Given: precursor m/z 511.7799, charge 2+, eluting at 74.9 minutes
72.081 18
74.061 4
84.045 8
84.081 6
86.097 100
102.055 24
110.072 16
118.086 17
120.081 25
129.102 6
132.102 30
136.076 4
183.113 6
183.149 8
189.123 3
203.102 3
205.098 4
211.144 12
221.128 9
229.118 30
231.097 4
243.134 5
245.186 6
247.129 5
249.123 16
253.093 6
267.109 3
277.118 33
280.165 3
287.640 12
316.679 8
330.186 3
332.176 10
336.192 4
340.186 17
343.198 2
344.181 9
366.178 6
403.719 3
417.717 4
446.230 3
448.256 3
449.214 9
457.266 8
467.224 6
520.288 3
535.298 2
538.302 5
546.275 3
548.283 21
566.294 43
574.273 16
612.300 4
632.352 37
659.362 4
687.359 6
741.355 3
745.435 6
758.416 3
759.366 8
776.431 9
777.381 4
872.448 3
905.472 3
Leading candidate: HDITVPLEV (prob. 0.99)
Elemental formula: C46H75N11O15
Precursor error: +0.8 ppm
Cleavages seen: 7 of 8
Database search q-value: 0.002
Measured neutral mass: 1021.545 Da
Stretches of unproven order: H1-D2
Fragment assignments:
72.081 → immonium V
74.061 → immonium T
84.045 → immonium E-H2O
86.097 → immonium L/I
102.055 → immonium E
110.072 → immonium H
118.086 → y1
183.149 → int PL-CO
211.144 → int PL
229.118 → y2-H2O
243.134 → int LE
247.129 → y2
253.093 → b2
332.176 → b6^2
340.186 → int PLE
366.178 → b3
449.214 → b4-H2O
457.266 → y4
467.224 → b4
538.302 → a5
548.283 → b5-H2O
566.294 → b5
758.416 → b7-H2O
776.431 → b7
905.472 → b8

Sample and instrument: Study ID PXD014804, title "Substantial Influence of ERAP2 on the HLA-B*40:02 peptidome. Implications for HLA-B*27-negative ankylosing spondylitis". Biological source: Homo sapiens. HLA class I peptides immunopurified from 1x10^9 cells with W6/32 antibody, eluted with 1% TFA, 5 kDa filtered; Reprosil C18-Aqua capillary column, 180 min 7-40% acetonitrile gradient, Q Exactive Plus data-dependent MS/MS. The peptides went into the measurement without being digested by a protease. Precursors were fragmented using HCD.